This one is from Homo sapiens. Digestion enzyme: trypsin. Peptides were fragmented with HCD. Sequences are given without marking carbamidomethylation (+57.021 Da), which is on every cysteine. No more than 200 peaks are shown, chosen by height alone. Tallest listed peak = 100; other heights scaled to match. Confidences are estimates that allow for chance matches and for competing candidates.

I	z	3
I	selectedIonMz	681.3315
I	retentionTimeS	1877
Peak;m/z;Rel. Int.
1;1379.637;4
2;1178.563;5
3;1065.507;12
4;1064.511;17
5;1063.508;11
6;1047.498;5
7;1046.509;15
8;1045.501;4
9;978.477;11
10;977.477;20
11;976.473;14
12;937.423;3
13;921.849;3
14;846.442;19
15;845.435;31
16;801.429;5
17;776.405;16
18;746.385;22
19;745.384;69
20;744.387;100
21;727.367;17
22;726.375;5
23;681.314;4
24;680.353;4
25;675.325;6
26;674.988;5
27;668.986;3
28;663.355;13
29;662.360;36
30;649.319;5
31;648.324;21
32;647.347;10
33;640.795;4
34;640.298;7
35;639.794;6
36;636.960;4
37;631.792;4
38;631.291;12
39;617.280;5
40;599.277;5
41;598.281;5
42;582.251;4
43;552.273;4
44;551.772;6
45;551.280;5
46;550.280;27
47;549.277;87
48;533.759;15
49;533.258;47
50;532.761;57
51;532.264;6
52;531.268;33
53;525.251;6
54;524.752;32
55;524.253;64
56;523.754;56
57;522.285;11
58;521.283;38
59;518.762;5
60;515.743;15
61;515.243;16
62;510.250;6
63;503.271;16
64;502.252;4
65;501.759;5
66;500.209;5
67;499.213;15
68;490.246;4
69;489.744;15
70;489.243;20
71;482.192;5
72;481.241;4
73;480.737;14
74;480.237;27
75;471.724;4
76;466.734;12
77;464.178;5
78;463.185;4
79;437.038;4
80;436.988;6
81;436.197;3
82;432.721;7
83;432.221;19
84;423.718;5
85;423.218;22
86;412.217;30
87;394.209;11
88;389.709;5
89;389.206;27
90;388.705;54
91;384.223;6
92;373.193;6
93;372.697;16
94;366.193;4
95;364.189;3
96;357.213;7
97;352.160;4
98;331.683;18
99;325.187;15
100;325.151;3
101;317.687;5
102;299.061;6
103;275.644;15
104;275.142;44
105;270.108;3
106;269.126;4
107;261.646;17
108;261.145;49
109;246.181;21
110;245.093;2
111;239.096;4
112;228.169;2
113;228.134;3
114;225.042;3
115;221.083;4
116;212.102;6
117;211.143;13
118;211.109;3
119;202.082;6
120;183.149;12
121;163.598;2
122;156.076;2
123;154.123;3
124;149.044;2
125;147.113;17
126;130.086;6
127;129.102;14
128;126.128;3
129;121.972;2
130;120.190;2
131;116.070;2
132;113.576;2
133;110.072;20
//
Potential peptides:
1) [Acetyl]-LGNSHINSNSMTPNGTEVK, probability 0.90
Modifications: acetylation on the N-terminus
Molecular formula: C83H136N26O32S
Mass error: +9.4 ppm
Backbone bonds with an ion: 6 of 18
Source protein: Protein phosphatase EYA1 (EYA1, Q99502)
Taxon: Homo sapiens
Order taken from the database: L1-N9, P13-E17
Explained peaks:
- immonium H, 110.07
- y1-H2O, 129.10
- y1-NH3, 130.09
- y1, 147.11
- y2-H2O, 228.17
- y2, 246.18
- int(PNG), 269.13
- y3-H2O, 357.21
- y7++, 372.70
- y8++, 423.22
- y8++ 13C, 423.72
- int(PNGTE), 499.21
- int(PNGTEV), 598.28
- y7-H2O, 726.38
- y7-NH3, 727.37
- y7, 744.39
- y7 13C, 745.38
- y7 13C2, 746.39
- y8, 845.44
- y8 13C, 846.44
- y9, 976.47
- y10-H2O, 1045.50
- y10, 1063.51